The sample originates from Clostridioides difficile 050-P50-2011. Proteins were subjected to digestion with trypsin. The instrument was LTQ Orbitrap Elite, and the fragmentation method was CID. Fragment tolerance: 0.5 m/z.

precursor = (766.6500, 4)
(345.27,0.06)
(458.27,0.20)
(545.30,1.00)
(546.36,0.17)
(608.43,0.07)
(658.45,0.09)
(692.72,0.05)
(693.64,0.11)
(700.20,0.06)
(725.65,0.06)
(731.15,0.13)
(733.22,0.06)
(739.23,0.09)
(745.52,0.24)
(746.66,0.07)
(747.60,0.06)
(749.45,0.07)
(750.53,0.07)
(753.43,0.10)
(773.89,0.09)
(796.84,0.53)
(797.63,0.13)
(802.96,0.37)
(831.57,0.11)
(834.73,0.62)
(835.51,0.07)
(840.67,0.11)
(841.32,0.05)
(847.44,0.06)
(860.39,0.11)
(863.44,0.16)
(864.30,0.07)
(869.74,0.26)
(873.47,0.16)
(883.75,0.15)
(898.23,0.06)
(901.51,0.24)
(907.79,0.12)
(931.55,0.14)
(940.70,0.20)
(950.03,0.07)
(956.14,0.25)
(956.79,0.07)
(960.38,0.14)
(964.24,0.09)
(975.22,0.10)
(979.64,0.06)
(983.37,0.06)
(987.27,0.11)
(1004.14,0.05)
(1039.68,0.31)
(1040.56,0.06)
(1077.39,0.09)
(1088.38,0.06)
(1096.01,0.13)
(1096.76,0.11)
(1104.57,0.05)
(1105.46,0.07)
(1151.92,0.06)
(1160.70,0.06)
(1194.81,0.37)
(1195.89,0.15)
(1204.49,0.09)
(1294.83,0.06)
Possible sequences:
1. VVEASYIDTLDDEELKQEIQSISIVAR	fairly high, 90%
Modified residues: none; Share of listed intensity explained: 38%; Bonds covered: 10 of 26; Order taken from the database: E3-L10, D11-Q17, V25-R27
Annotated peaks:
345.27	y3 +VAR
458.27	y4 +I
545.30	y5 +S
658.45	y6 +I
745.52	y7 +S
873.47	y8 +Q
987.27	y17(2+)
956.14	y25(3+)
975.22	b17(2+)
1039.68	b18(2+) +E
1096.01	b19(2+) +I
960.38	b9-H2O
1194.81	b21-H2O(2+)
860.39	y22(3+) or b8-NH3
546.36	y5 iso1
746.66	y7 iso1